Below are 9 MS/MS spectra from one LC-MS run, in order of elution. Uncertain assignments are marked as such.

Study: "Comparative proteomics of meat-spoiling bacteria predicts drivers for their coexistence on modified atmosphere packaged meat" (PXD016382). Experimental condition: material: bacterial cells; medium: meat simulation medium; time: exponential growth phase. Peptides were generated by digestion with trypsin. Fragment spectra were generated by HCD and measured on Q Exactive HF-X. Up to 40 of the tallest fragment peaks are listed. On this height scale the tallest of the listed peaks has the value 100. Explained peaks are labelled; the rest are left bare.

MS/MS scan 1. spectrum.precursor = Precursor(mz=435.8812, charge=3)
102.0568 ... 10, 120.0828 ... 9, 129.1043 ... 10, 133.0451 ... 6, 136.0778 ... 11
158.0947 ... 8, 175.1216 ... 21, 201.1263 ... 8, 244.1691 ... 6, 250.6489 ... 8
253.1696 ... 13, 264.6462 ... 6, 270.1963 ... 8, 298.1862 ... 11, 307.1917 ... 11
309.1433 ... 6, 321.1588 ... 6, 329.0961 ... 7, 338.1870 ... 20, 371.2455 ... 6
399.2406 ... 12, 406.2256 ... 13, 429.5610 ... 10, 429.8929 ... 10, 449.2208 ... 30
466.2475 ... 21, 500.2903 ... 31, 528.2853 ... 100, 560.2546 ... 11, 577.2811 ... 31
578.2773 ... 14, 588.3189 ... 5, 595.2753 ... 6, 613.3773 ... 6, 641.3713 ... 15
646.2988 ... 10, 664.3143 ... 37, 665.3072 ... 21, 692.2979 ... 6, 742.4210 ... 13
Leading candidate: no peptide assigned

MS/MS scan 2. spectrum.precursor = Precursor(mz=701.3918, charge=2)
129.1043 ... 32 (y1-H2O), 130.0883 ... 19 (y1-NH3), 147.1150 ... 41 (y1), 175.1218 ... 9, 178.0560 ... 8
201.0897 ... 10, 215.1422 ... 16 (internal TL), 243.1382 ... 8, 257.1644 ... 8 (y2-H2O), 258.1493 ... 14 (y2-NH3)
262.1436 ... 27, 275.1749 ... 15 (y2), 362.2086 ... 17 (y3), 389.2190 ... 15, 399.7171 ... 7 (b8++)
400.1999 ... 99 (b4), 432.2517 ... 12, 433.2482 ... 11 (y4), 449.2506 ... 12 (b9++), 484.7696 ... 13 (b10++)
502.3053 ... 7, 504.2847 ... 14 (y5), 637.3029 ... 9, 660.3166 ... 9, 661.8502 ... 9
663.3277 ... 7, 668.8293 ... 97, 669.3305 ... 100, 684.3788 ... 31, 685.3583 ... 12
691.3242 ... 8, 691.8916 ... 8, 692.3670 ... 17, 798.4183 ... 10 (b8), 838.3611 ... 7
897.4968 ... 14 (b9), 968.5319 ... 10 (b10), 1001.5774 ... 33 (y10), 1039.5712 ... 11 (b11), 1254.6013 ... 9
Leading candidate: RAGDPSTLVAASQK isolated at M+1
ID confidence: 0.99
Bonds covered: 7 of 13

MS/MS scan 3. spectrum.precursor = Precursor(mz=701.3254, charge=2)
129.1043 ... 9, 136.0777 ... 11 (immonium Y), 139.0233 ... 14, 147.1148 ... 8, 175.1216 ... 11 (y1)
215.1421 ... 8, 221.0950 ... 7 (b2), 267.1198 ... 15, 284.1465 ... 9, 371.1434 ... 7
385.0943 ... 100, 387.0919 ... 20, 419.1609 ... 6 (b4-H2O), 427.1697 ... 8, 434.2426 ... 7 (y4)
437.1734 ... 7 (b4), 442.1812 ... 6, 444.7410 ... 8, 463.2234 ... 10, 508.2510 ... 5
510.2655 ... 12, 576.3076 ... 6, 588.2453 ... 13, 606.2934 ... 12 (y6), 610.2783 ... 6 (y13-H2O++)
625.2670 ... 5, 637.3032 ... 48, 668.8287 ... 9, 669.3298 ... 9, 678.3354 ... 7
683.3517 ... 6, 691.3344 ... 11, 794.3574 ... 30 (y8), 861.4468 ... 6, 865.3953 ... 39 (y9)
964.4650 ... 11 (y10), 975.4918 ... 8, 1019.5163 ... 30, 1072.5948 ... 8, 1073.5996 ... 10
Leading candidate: YGSEVAGMGDTASR isolated at M+1
ID confidence: 0.99
Bonds covered: 7 of 13

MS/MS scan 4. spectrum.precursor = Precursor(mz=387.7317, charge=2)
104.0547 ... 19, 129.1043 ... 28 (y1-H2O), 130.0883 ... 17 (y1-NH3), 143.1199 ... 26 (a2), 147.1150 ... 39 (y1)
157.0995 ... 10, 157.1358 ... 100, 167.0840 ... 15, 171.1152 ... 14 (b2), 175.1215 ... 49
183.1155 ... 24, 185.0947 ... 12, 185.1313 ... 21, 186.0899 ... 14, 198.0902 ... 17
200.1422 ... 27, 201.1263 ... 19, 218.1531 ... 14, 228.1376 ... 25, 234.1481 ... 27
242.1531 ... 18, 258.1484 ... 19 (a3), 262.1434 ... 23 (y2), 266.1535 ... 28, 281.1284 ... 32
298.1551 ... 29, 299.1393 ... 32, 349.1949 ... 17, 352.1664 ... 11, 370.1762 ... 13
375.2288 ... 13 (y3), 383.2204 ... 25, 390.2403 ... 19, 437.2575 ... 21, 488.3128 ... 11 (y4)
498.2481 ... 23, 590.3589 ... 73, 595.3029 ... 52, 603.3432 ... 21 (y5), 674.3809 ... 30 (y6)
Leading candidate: VADLLDK isolated at M+1
ID confidence: 0.99
Bonds covered: 6 of 6

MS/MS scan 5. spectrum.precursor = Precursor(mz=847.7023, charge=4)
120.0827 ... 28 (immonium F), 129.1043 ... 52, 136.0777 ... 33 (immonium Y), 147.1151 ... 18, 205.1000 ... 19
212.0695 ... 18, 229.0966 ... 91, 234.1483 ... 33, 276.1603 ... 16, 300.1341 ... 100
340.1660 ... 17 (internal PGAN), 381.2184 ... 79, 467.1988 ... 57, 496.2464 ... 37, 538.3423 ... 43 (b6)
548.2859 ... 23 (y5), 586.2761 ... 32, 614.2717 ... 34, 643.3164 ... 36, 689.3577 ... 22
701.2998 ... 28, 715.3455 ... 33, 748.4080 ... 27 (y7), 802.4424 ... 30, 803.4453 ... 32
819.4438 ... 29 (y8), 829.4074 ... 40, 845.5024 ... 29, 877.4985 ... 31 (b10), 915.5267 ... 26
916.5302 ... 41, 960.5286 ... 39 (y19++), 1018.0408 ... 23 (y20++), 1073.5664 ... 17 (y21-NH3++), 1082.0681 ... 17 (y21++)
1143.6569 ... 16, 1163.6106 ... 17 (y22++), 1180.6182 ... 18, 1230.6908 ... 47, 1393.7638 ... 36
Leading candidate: AGKPLAPGANPSYQDGAFLGEKN[Deamidated]GLLASLNSTAR isolated at M+1
ID confidence: 0.90
Bonds covered: 9 of 33

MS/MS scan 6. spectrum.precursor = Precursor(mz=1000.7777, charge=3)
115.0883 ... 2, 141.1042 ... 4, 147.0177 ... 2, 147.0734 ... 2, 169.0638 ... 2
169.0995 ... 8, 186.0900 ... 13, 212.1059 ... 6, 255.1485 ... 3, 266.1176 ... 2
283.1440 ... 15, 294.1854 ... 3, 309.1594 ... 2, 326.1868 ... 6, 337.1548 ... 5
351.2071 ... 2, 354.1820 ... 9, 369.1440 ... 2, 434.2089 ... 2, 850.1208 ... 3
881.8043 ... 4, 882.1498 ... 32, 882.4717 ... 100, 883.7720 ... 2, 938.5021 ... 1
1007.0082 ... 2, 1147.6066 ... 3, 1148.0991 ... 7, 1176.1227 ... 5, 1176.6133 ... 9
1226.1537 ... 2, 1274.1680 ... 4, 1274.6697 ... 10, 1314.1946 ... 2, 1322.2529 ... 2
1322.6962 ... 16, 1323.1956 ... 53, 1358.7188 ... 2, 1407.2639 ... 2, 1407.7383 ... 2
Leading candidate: no confident match

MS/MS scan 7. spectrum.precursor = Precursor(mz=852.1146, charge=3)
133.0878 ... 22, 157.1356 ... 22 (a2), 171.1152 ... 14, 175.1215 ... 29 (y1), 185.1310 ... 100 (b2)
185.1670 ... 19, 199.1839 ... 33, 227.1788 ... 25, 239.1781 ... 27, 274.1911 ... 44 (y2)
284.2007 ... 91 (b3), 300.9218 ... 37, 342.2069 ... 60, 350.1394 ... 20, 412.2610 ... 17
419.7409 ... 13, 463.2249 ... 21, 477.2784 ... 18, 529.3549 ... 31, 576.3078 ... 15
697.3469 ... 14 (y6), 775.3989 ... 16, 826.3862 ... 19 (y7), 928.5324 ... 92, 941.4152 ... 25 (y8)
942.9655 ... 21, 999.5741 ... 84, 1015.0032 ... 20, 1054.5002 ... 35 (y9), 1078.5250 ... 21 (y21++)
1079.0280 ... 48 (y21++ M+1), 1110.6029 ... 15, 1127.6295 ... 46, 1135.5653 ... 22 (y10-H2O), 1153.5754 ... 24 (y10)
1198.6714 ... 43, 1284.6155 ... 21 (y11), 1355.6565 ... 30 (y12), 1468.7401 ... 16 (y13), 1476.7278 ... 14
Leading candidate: IAVLGAGSWGTALAMVLDENGHDVR isolated at M+2
ID confidence: 0.99
Bonds covered: 13 of 24

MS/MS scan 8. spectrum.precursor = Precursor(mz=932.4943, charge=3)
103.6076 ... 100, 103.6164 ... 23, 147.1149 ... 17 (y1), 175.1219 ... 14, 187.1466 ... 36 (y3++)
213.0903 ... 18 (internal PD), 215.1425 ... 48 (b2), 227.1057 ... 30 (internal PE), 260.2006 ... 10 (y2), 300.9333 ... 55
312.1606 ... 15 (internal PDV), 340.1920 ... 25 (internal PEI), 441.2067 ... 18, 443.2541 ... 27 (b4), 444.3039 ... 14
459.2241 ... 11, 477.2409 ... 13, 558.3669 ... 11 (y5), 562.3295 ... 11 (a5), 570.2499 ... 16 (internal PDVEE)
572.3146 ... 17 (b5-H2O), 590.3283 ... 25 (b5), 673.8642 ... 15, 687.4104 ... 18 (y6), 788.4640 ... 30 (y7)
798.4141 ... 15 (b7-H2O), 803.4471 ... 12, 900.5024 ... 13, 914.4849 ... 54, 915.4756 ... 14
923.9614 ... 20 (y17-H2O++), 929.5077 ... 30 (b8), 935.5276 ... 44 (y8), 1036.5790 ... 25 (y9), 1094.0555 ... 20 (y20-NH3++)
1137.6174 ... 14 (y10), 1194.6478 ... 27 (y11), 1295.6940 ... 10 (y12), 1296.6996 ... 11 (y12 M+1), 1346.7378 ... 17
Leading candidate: TLLDFPEIPDVEETGTTFTENALLK isolated at M+2
ID confidence: 0.99
Bonds covered: 15 of 24

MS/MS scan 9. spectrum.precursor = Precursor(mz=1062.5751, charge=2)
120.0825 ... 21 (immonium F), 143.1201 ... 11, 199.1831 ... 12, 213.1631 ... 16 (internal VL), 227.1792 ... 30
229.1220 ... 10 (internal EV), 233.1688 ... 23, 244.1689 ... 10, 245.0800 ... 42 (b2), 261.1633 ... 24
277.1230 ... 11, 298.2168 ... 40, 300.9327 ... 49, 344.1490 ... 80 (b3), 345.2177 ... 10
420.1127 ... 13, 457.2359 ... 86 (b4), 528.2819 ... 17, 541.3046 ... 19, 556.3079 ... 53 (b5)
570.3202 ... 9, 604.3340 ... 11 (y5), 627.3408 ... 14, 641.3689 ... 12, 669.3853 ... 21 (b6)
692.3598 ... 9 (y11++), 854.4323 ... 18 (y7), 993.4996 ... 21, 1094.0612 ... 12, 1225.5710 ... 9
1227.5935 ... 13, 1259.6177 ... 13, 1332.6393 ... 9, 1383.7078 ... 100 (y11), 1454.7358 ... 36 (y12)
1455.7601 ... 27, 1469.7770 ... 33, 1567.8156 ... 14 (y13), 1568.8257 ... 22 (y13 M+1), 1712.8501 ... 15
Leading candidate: DEVLVLAPFWVSYTEQVK isolated at M+1
ID confidence: 0.90
Bonds covered: 8 of 17